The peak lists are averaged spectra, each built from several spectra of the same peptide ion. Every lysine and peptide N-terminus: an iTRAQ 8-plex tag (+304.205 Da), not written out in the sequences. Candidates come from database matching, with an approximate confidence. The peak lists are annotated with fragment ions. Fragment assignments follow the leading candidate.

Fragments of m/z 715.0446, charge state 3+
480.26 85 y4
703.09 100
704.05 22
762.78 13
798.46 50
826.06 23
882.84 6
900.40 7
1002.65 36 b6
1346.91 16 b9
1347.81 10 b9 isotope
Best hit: LVDEQIMNVGFISM[+15.9949]AR
Certainty: tentative
Other contenders: -

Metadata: Sample species: Arabidopsis thaliana. Fragmented using CID. Fragment tolerance: 0.5 m/z.